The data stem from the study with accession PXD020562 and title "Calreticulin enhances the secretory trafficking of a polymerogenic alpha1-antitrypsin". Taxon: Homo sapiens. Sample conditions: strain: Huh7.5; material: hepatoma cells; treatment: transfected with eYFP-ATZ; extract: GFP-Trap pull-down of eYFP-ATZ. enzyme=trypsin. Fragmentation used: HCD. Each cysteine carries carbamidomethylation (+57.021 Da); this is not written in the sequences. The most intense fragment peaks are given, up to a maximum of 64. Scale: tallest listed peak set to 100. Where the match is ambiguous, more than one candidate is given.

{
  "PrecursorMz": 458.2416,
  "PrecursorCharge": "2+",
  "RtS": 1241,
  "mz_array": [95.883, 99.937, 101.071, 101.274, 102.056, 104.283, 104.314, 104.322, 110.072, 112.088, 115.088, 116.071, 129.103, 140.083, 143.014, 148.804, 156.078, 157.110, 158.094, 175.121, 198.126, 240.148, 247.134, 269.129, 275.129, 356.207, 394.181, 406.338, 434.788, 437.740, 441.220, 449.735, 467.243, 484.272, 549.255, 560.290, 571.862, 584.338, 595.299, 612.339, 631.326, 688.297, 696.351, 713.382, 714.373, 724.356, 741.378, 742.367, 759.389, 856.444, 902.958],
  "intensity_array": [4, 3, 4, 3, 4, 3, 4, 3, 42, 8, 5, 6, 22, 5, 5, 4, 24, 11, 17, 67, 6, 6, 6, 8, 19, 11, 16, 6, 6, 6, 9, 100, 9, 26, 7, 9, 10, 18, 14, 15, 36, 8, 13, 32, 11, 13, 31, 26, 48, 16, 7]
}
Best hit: RQAQQER - 0.98
Chemical formula: C35H62N16O13; Calculated mass: 914.4682 Da; Mass error: +0.5 ppm; Matched intensity: 59%; Cleavages seen: 5 of 6; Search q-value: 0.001
What each peak is: 101.071 immonium Q, 102.056 immonium E, 112.088 immonium R-NH3, 157.110 y1-H2O, 158.094 y1-NH3, 175.121 y1, 356.207 b3, 449.735 precursor-NH3++, 467.243 b4-NH3, 484.272 b4, 560.290 y4, 595.299 b5-NH3, 631.326 y5, 713.382 a6, 724.356 b6-NH3, 741.378 b6, 742.367 y6-NH3, 759.389 y6